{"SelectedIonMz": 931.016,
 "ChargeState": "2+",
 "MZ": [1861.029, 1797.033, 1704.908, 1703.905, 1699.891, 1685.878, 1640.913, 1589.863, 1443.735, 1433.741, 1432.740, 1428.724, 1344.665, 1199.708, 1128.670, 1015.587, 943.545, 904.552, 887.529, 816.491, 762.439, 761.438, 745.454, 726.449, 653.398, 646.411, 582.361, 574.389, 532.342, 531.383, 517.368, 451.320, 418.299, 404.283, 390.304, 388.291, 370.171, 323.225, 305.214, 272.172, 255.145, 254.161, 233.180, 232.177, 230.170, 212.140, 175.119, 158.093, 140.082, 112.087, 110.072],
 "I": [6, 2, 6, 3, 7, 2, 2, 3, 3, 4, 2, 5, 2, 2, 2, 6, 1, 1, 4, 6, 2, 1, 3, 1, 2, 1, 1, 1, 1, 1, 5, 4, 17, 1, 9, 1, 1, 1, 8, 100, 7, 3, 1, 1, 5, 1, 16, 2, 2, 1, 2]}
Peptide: (tmtpro)-IVGGNAAQLAQFDPR - firm, 99%
PTMs: a TMTpro tag on the N-terminus
Calculated mass: 1860.0178 Da
Cleavages seen: 11 of 14
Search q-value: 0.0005
Protein: Glycerol-3-phosphate dehydrogenase [NAD(+)], cytoplasmic (GPD1, P21695)
Location: 21-35
Precursor neutral mass: 1860.017 Da
Interpreted peaks: 112.087: immonium R-NH3, 158.093: y1-NH3, 175.119: y1, 254.161: y2-H2O, 255.145: y2-NH3, 272.172: y2, 305.214: intact tag, 370.171: y3-NH3, 390.304: a1, 418.299: b1, 517.368: b2, 574.389: b3, 745.454: b5, 816.491: b6, 887.529: b7, 1015.587: b8, 1128.670: b9, 1199.708: b10, 1344.665: y13, 1443.735: y14, 1589.863: b13, 1861.029: precursor

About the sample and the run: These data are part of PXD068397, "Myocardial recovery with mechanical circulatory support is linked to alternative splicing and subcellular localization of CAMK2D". This sample is of Homo sapiens origin. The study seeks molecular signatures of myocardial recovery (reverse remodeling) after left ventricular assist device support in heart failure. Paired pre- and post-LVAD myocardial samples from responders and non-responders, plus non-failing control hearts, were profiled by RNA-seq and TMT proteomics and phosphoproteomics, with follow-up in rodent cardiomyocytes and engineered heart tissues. The protease here was trypsin. Acquisition instrument: Q Exactive HF-X. The peak lists were processed by MaxQuant, which moves fragments of known charge to their 1+ m/z.